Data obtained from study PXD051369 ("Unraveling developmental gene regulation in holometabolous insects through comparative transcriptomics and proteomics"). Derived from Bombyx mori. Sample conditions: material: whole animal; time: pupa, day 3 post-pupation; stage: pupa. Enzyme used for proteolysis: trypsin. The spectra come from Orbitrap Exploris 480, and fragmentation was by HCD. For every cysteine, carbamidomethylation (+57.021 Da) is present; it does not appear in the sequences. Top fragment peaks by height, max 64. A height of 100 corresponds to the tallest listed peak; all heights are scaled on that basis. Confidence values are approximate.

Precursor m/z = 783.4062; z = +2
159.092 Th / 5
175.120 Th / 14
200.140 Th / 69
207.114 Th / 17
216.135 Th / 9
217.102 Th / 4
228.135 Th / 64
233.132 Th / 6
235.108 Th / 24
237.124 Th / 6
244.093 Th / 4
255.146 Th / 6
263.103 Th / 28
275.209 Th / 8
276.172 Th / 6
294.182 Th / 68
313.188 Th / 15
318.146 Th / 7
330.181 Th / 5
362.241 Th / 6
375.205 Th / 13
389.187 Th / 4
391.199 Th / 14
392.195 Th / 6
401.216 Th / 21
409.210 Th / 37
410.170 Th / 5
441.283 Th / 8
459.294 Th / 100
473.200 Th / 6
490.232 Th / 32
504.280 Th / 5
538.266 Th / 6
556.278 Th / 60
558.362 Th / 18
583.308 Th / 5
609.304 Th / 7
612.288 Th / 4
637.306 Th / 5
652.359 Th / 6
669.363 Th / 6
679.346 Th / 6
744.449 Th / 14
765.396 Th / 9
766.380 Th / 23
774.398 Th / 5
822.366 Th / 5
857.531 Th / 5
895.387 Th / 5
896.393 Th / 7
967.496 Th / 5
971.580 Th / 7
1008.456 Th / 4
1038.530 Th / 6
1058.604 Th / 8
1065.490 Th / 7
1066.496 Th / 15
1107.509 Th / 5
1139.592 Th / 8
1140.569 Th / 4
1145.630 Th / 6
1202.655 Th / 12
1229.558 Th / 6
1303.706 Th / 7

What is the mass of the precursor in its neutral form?
Multiplying (m/z − 1.00728) by 2 gives a neutral mass of 1564.798 Da.

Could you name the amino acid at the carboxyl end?
It is lysine (K).

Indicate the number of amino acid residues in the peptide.
Peptide length = 14 residues.

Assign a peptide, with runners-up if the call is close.
FDTGSSNLWVPSKK
Posterior probability: 99%

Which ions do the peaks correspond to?
275.209 y2, 362.241 y3, 459.294 y4, 558.362 y5, 744.449 y6, 857.531 y7, 971.580 y8, 1058.604 y9, 1145.630 y10, 1202.655 y11, 1303.706 y12, 652.359 y12++, 263.103 b2, 822.366 b8, 1008.456 b9, 1107.509 b10, 441.283 y4-H2O, 235.108 a2, 774.398 p-H2O++, 313.188 internal-PSK, 159.092 Imm-W

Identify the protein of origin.
Aspartic protease (CatD, Q7Z1E4), residues 83 to 96 (shared; other genes: 1).